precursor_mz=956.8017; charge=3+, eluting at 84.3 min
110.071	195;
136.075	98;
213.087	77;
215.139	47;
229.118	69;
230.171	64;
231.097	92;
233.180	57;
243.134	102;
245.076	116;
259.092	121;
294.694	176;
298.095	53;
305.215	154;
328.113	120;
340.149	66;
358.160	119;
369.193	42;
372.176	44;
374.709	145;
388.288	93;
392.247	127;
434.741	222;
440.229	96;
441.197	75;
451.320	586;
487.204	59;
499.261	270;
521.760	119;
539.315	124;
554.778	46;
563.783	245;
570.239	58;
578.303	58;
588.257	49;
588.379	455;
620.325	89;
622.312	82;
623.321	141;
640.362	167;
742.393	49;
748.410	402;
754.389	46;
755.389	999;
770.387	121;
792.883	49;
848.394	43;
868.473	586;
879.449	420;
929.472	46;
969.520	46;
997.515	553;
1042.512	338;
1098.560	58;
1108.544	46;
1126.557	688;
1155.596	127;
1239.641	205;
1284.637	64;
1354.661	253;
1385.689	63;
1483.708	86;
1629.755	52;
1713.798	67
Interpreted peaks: y1+ at 451.320, y2+ at 588.379, y2++ at 294.694, y3+ at 748.410, y3++ at 374.709, y4+ at 879.449, y4++ at 440.229, y5+ at 1042.512, y5++ at 521.760, y6+ at 1155.596, y6++ at 578.303, y7+ at 1284.637, y8+ at 1385.689, y10+ at 1629.755, b1+ at 392.247, b2+ at 539.315, b3+ at 640.362, b4+ at 755.389, b5+ at 868.473, b6+ at 997.515, b7+ at 1126.557, b8+ at 1239.641, b9+ at 1354.661, b10+ at 1483.708, b12+ at 1713.798, b7-H2O+ at 1108.544, a6+ at 969.520, a7+ at 1098.560, ET-H2O internal at 213.087, LE-CO internal at 215.139, DL internal at 229.118, ET internal at 231.097, LE internal at 243.134, DE internal at 245.076, EE internal at 259.092, C[+57.0215]H internal at 298.095, DLE-H2O internal at 340.149, DLE internal at 358.160, LEE internal at 372.176, DLEE internal at 487.204, immonium H at 110.071, immonium Y at 136.075, whole tag at 305.215
Peptide call: [+304.2071]-SFTDLEELDETELYMC[+57.0215]HK[+304.2071] (0.99)
Modifications: a TMTpro tag on the N-terminus, carbamidomethylation on C16 and a TMTpro tag on K18; Formula: C113[13C]14H196N24[15N]4O42S2; Calculated mass: 2867.3854 Da; Intensity explained: 81%; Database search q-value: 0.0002; Species: Homo sapiens; Neutral mass: 2867.383 Da

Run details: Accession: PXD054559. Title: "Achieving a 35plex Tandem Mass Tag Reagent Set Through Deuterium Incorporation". Material from Homo sapiens was analysed. The sample: material: cells. Digested with trypsin. Note that fragmentation was by HCD.